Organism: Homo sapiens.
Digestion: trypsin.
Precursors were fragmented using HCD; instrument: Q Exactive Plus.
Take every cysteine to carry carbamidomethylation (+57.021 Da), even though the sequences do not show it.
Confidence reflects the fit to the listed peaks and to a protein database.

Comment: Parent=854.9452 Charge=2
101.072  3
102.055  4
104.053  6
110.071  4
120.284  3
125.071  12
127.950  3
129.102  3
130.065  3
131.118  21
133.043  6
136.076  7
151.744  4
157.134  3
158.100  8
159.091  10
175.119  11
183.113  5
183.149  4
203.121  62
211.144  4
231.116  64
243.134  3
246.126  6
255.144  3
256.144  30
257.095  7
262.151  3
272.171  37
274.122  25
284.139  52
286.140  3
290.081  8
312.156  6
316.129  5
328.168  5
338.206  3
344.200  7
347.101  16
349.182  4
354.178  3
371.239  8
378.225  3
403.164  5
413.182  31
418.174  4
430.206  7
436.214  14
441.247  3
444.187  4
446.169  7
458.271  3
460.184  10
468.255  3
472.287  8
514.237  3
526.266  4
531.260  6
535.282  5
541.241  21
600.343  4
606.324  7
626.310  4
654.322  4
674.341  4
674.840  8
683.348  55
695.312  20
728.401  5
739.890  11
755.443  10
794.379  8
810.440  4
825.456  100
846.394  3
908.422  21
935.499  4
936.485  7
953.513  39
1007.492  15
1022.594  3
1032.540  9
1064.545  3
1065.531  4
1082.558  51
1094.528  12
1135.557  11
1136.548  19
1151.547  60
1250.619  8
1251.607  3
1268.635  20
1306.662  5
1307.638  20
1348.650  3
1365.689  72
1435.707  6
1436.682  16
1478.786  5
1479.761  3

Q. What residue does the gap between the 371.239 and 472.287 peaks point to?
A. The peaks are 101.048 apart, matching threonine (T) with residue mass 101.048.

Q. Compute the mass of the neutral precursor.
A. M = (m/z − 1.00728) × 2 = 1707.876 Da.

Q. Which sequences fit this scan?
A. MVLPWEQPQQTVPR
Estimated confidence: 99%
Competing matches: nothing close

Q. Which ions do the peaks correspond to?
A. imm. Q = 101.072, imm. E = 102.055, imm. M = 104.053, imm. W = 159.091, y1+ = 175.119, int LP-CO = 183.149, a2+ = 203.121, int LP = 211.144, b2+ = 231.116, y2-NH3+ = 255.144, int PW-CO = 256.144, y2+ = 272.171, int PW = 284.139, int WE = 316.129, b3+ = 344.200, int QPQ = 354.178, y3+ = 371.239, int PWE = 413.182, int WEQ = 444.187, y8-H2O++ = 468.255, y4+ = 472.287, int LPWE = 526.266, int PWEQ = 541.241, y5+ = 600.343, y10-NH3++ = 626.310, y11-H2O++ = 674.341, y11-NH3++ = 674.840, y11++ = 683.348, y6+ = 728.401, y12++ = 739.890, y7+ = 825.456, y8-H2O+ = 935.499, y8-NH3+ = 936.485, y8+ = 953.513, y9-H2O+ = 1064.545, y9-NH3+ = 1065.531, y9+ = 1082.558, y10-H2O+ = 1250.619, y10-NH3+ = 1251.607, y10+ = 1268.635, y11+ = 1365.689